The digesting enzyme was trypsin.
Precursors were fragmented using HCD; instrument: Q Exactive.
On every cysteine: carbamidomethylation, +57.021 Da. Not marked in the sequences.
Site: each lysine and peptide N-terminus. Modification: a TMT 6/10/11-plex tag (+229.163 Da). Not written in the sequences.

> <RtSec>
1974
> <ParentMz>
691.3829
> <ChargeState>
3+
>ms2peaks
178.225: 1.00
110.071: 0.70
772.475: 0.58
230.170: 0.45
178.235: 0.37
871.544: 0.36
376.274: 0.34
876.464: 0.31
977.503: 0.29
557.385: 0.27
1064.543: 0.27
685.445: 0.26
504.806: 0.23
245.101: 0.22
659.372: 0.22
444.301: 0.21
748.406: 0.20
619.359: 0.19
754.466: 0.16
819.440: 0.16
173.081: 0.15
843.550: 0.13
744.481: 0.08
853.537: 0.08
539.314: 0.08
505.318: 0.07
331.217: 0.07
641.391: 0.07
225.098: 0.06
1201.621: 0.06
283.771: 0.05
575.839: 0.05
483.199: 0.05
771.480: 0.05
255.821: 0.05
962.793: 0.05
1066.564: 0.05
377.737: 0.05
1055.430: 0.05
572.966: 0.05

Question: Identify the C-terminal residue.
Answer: Lysine, i.e. K.

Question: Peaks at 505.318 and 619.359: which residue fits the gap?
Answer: The gap amounts to 114.041; the matching residue is asparagine (N) at residue mass 114.043.

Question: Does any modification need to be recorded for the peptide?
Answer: The answer is no.

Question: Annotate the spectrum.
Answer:
y1 +K: 376.274
y2 +E: 505.318
y3 +N: 619.359
y4 +E: 748.406
y5 +A: 819.440
y6 +G: 876.464
y7 +T: 977.503
y8 +S: 1064.543
b1 +T: 331.217
b2 +L: 444.301
b3 +L: 557.385
b4 +Q: 685.445
b5 +S: 772.475
b6 +V: 871.544
b7 2+ +H: 504.806
b5-H2O: 754.466
b6-H2O: 853.537
b8-H2O 2+: 539.314
a5: 744.481
a6: 843.550
internal-HS: 225.098
immonium H: 110.071
cleaved tag: 230.170

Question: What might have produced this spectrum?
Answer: TLLQSVHSTGAENEK (99%)

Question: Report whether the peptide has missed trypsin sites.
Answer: None.

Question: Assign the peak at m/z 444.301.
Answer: The signal at m/z 444.301 corresponds to b2, namely the first 2 residues (TL), charge 1+.

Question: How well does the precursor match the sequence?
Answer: A theoretical m/z of 691.3845 puts the error at -2.2 ppm.

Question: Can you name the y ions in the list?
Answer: y1, y2, y3, y4, y5, y6, y7 and y8.